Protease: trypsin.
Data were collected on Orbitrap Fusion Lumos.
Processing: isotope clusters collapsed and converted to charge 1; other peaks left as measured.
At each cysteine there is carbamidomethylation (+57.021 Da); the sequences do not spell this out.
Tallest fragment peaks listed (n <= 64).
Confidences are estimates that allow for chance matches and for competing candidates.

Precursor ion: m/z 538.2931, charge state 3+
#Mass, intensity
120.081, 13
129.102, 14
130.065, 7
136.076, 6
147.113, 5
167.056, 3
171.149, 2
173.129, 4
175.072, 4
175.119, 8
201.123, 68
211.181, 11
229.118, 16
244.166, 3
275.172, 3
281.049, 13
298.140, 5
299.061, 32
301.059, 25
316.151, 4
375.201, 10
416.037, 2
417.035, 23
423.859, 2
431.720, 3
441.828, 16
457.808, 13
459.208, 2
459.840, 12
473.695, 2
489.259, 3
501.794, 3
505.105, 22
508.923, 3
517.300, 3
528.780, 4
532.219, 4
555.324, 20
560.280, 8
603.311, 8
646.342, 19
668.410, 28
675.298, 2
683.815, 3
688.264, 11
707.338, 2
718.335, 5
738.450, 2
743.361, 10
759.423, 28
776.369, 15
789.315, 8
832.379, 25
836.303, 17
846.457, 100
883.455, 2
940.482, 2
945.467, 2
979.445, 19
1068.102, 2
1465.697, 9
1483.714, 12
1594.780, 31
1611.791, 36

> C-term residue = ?
The residue is arginine (R).

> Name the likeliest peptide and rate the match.
- SRPTIIINDLDAER [very strong, 99%]

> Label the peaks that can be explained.
175.12 y1
375.20 y3
555.32 b5
603.31 y5
668.41 b6
718.34 y6
832.38 y7
945.47 y8

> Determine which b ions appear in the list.
b5 and b6.

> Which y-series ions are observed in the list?
y1, y3, y5, y6, y7 and y8.